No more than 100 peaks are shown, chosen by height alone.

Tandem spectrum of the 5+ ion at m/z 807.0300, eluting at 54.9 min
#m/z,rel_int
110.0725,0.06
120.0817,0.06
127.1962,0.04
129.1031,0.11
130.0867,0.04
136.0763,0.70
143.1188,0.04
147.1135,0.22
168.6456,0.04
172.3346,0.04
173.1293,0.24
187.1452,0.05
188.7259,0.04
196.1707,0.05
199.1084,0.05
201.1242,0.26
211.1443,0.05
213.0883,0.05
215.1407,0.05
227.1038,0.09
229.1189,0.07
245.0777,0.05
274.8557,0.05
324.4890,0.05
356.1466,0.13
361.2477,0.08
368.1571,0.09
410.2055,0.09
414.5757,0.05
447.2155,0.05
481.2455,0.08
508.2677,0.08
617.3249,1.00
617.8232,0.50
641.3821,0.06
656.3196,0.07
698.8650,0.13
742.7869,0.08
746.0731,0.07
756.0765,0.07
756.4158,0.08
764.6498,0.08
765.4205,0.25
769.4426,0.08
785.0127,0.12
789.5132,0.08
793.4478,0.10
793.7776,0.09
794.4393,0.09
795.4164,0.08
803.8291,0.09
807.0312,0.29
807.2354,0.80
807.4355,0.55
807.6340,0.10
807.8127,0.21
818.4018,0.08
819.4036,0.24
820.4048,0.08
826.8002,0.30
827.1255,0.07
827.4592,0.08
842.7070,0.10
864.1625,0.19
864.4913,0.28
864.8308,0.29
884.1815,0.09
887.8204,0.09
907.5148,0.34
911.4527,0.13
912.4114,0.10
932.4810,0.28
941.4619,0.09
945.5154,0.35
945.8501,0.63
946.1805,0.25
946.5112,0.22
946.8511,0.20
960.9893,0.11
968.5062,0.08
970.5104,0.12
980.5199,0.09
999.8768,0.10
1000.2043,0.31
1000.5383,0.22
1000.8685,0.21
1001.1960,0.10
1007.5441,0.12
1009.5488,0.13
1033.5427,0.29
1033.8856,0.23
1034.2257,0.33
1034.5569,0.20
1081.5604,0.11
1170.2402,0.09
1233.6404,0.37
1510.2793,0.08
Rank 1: IPIHNEDITYDELVLMMQRVFRGKLLSNDEVTIK via the M+1 peak, strong, 85%; else something unlisted, very weak, 15%
Backbone bonds with an ion: 10 of 33; Organism: Homo sapiens; Neutral mass: 4030.114 Da (M+1 peak)
Fragment annotation: 110.0725 imm H | 120.0817 imm F | 129.1031 y1-H2O | 130.0867 y1-NH3 | 136.0763 imm Y | 147.1135 y1 | 211.1443 b2 | 361.2477 y3 | 410.2055 b7^2 | 508.2677 b9-H2O^2 | 656.3196 b11^2 | 793.4478 y20^3 | 793.7776 y20^3 M+1 | 818.4018 b14-NH3^2 | 819.4036 b7 | 820.4048 b7 M+1 | 864.1625 y22^3 | 864.4913 y22^3 M+1 | 864.8308 y22^3 M+2 | 932.4810 b8 | 945.5154 y24^3 | 945.8501 y24^3 M+1 | 946.1805 y24^3 M+2 | 946.5112 y24^3 M+3 | 999.8768 y25^3 | 1000.2043 y25^3 M+1 | 1000.5383 y25^3 M+2 | 1000.8685 y25^3 M+3 | 1033.5427 b9

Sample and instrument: Taxonomy: Homo sapiens. The protease here was trypsin. How were the ions fragmented? By HCD.